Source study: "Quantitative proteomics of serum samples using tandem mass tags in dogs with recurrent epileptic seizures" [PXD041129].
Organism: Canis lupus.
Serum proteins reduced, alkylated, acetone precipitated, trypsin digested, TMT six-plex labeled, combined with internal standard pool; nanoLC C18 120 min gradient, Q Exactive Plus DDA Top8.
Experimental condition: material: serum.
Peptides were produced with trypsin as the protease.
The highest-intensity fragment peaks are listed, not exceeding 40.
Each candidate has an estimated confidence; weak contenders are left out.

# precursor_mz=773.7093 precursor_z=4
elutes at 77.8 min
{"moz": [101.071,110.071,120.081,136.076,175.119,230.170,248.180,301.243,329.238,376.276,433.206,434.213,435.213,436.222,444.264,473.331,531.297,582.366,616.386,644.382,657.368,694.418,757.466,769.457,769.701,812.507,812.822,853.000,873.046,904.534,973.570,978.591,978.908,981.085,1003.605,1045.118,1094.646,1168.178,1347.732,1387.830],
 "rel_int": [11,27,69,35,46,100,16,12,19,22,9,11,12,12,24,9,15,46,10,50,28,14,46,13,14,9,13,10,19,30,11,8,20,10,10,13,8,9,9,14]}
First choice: (+229.16)-VDSLIFVQTDK(+229.16)PIYK(+229.16)PGQTVR
Match probability: 0.99
PTMs: a TMT 6/10/11-plex tag on the N-terminus, a TMT 6/10/11-plex tag on K11 and a TMT 6/10/11-plex tag on K15; Calculated mass: 3090.8050 Da; Precursor mass error: +1.0 ppm; Share of listed intensity explained: 79%; Cleavages seen: 12 of 20; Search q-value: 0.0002; Measured neutral mass: 3090.808 Da; Stretches of unproven order: T9-D10, P12-K15, P16-V20
Peaks accounted for:
| m/z | ion |
|---|---|
| 101.071 | immonium Q |
| 120.081 | immonium F |
| 136.076 | immonium Y |
| 175.119 | y1+ |
| 230.170 | cleaved tag |
| 301.243 | a1+ |
| 329.238 | b1+ |
| 444.264 | b2+ |
| 531.297 | b3+ |
| 582.366 | y11+++ |
| 616.386 | a4+ |
| 644.382 | b4+ |
| 657.368 | y6+ |
| 694.418 | y10++ |
| 757.466 | b5+ |
| 769.457 | p-NH3++++ |
| 769.701 | p-NH3++++ isotope |
| 853.000 | b11++ |
| 873.046 | y11++ |
| 904.534 | b6+ |
| 981.085 | y13++ |
| 1003.605 | b7+ |
| 1045.118 | y14++ |
| 1094.646 | y15++ |
| 1168.178 | y16++ |
| 1347.732 | b10+ |
| 1387.830 | y10+ |